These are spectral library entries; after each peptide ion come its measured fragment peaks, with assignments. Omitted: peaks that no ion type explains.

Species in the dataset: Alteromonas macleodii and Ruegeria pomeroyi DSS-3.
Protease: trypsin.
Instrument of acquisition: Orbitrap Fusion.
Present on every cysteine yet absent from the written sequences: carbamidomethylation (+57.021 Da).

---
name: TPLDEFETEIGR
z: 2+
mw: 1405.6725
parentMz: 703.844
x: [1095.495,1208.578,851.425,980.468,171.113,199.108,183.149,575.315,326.171,653.319,427.220,175.119,345.224,211.144,232.140,312.191,455.214,474.269,294.181,962.456,229.118,556.264,201.123,245.076,1305.630,644.315,695.340,158.092,694.840,1077.488,358.161,686.349,1287.611,277.119,1191.559,1078.477,1190.560,538.251]
I: [100,58,55,44,42,38,36,33,29,29,25,22,21,17,15,13,11,10,9,9,9,8,7,7,6,6,6,6,5,5,5,5,5,4,4,4,4,4]
ion: ["y9","y10","y7","y8","a2","b2","int(PL-CO)","y5","int(PLD)","y11(2+)","b4","y1","y3","int(PL)","y2","b3","int(PLDE)","y4","b3-H2O","y8-H2O","int(LD)","b5","int(LD-CO)","int(DE)","y11","y11-H2O(2+)","prec-H2O(2+) M+1","y1-NH3","prec-H2O(2+)","y9-H2O","int(LDE)","y6-H2O","y11-H2O","int(EF)","y10-NH3","y9-NH3","y10-H2O","b5-H2O"]
How sure: secure, 99%

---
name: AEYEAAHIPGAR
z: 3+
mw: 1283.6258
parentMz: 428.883
x: [400.230,173.092,513.315,175.119,650.372,201.087,257.160,792.446,383.203,280.140,721.410,325.690,364.150,452.246,396.727,542.780,183.076,461.249,409.183]
I: [100,48,26,23,22,21,17,16,16,14,11,10,9,8,8,7,6,6,5]
ion: ["y4","a2","y5","y1","y6","b2","y5(2+)","y8","y4-NH3","int(AAH)","y7","y6(2+)","b3","y9-H2O(2+)","y8(2+)","y10(2+)","b2-H2O","y9(2+)","int(EAAH)"]
How sure: secure, 99%

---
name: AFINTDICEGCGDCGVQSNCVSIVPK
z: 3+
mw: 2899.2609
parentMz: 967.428
x: [244.165,343.233,219.113,1131.582,1003.522,543.351,226.155,191.118,662.313,1114.560,444.212,758.379,216.099,228.134,332.197,916.490,645.289,775.401,757.388,333.085,331.123,644.301,218.059,313.115,802.455,461.182,390.108,317.127,275.081,557.286,347.101,446.241,642.418,456.319,201.123,290.079,1287.663,530.265,547.289,1447.691,329.091,1047.456,330.140,197.128,198.087]
I: [100,28,20,20,19,15,13,12,11,9,9,9,8,8,7,7,7,7,6,6,6,6,5,5,5,4,4,4,4,4,4,4,4,4,3,3,3,3,3,3,3,3,3,3,3]
ion: ["y2","y3","b2","y10","y9","y5","y2-H2O","a2","b6","y10-NH3","int(INTD)","b7-NH3","int(NT)","int(IN)","b3","y8","b6-NH3","b7","b7-H2O","int(CGD)","int(NTD)","b6-H2O","int(GC)","int(NTD-H2O)","y7","int(SNCV)","int(GCGD)","int(CGV)","int(NC)","y10-H2O(2+)","int(CEG)","b4","y6","y4","int(SI)","int(CE)","y12","b5-NH3","b5","y13","int(CEG-H2O)","b9-NH3","int(QSN)","int(VP)","int(NT-H2O)"]
How sure: secure, 99%

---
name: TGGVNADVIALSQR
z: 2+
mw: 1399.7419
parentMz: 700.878
x: [1086.588,216.098,901.509,687.415,574.330,972.546,786.482,287.171,390.209,412.182,159.076,503.293,175.119,483.219,315.165,1069.564,186.087,214.118,301.114,500.246,373.182,400.181,303.177,615.271,271.140,598.246,429.209,198.087,157.097,411.197,158.092,185.128,286.150,186.123,597.261,482.232,1242.686,486.267,1185.658]
I: [100,91,85,74,63,52,52,51,35,26,24,22,18,15,13,12,11,9,9,9,8,8,7,7,7,7,6,5,5,5,5,5,5,4,4,4,4,4,3]
ion: ["y10","b3","y8","y6","y5","y9","y7","a4","y3","b5-NH3","b2","y4","y1","b6-NH3","b4","y10-NH3","int(NA)","int(VN)","int(NAD)","b6","y3-NH3","int(VNAD)","y2","b7","int(GVN)","b7-NH3","b5","b3-H2O","int(GV)","b5-H2O","y1-NH3","int(IA)","y2-NH3","int(VN-CO)","b7-H2O","b6-H2O","y12","y4-NH3","y11"]
How sure: secure, 99%

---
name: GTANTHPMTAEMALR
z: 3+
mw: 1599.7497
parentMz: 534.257
x: [1019.501,175.119,490.281,791.407,159.076,619.324,690.359,359.240,922.447,721.848,424.193,186.087,239.114,569.778,212.103,158.092,157.134,173.092,579.283,211.120,353.156,288.203,510.256,686.328,1001.493,335.146,185.128,578.783]
I: [100,33,25,20,20,16,16,14,13,12,11,11,11,9,9,8,7,6,6,6,6,6,6,5,5,5,5,5]
ion: ["y9","y1","y4","y7","b2","y5","y6","y3","y8","y13(2+)","int(ANTH)","int(AN)","int(TH)","y10-H2O(2+)","b3-H2O","y1-NH3","int(AL-CO)","int(TA)","y10(2+) M+1","int(TH-CO)","int(NTH)","y2","y9(2+)","y12(2+)","y9-H2O","int(NTH-H2O)","int(AL)","y10(2+)"]
How sure: secure, 99%